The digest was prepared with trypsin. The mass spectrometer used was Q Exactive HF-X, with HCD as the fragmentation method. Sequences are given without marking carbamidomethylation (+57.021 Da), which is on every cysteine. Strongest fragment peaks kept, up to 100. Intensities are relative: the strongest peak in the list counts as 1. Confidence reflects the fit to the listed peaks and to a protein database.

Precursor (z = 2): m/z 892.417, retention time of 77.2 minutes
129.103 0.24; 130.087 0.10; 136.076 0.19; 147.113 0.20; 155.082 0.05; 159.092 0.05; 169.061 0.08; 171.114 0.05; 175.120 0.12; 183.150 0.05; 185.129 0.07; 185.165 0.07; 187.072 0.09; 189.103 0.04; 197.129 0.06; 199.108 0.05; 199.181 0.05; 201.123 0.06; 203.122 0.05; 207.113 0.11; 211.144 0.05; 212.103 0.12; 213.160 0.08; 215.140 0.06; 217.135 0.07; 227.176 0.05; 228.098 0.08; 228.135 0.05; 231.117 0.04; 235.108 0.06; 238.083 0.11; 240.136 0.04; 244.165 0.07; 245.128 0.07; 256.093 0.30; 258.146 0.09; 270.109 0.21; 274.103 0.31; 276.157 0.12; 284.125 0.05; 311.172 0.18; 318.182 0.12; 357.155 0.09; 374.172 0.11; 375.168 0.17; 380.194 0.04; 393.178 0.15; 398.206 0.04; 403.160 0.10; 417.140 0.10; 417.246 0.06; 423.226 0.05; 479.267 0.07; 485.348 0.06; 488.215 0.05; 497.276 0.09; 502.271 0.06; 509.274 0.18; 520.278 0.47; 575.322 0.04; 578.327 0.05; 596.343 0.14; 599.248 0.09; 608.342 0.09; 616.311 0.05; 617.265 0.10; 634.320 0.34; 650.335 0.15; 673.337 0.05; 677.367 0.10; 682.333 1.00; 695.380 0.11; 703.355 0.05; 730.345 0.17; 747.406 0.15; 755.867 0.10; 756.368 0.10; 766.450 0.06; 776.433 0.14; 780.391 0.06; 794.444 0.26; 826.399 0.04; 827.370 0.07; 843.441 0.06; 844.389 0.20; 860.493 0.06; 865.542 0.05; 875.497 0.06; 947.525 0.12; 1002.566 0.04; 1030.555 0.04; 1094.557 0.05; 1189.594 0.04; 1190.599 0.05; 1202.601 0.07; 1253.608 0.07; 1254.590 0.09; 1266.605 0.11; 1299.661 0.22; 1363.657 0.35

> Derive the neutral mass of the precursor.
From (m/z − 1.00728) × 2 we get 1782.819 Da.

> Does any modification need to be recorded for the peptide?
Yes, as follows: oxidation on M8.

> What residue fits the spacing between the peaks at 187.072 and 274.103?
Observed difference: 87.031. Matching residue: serine (S). Residue mass: 87.032.

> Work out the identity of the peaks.
129.103,y1-H2O
130.087,y1-NH3
147.113,y1
169.061,b2-H2O
187.072,b2
256.093,b3-H2O
258.146,y2-H2O
270.109,PGD internal
274.103,b3
276.157,y2
374.172,PFE internal
403.160,b4-H2O
423.226,y3
488.215,NPFE internal
502.271,y4-H2O
520.278,y4
616.311,y5-H2O
617.265,PGDM[Oxidation]SL internal
634.320,y5
650.335,y12-CH4SO 2+
682.333,y12 2+
747.406,y6
755.867,y13 2+
756.368,y13 2+ iso1
860.493,y7
947.525,y8
1030.555,y9-CH4SO
1094.557,y9
1202.601,y11-CH4SO
1266.605,y11
1299.661,y12-CH4SO
1363.657,y12

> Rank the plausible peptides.
EGSFPGDM[Oxidation]SLINPFEK (0.99)

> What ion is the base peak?
m/z 682.333 is due to y12 2+, that is, the last 12 residues (PGDMSLINPFEK), charge 2+.

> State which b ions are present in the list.
b2 and b3.

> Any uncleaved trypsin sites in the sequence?
None present.